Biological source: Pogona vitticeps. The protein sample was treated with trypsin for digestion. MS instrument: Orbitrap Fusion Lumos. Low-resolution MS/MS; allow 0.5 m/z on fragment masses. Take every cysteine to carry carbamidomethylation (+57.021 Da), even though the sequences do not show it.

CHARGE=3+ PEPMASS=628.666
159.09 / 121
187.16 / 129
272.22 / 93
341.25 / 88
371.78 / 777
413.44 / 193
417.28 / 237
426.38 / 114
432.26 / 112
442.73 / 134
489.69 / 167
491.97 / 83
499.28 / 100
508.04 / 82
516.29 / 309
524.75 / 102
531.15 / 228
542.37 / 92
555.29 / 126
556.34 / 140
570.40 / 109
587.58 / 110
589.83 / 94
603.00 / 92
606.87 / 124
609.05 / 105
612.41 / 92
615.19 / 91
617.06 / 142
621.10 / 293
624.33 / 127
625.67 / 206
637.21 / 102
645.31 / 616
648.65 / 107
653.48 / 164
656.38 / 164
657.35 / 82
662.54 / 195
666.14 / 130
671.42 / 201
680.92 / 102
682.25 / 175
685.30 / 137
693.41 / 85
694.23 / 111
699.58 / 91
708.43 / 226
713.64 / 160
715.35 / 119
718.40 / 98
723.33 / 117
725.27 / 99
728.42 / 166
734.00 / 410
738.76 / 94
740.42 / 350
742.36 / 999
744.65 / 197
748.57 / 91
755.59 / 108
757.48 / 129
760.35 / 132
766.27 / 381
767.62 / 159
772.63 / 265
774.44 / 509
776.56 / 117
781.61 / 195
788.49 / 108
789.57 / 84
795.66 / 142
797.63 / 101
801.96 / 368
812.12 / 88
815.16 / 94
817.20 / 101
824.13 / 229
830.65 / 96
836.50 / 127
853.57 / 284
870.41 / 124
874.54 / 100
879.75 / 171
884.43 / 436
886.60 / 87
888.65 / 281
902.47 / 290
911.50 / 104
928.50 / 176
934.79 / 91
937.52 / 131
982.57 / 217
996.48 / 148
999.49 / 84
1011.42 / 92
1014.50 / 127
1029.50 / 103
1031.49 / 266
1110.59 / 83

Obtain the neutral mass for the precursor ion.
Applying (m/z − 1.00728) × 3 yields 1882.976 Da.

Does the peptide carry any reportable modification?
No, nothing to report.

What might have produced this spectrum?
1. LKAIEQGIEQEEVQNR - 99%

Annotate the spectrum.
417.28	y3
516.29	y4
645.31	y5
774.44	y6
902.47	y7
1031.49	y8
426.38	b4
555.29	b5
740.42	b7
853.57	b8
982.57	b9
491.97	b9^2+
1110.59	b10
499.28	y4-NH3
884.43	y7-H2O

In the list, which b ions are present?
b4, b5, b7, b8, b9 and b10.

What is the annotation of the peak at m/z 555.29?
It is b5 at m/z 555.29: the first 5 residues (LKAIE), charge 1+.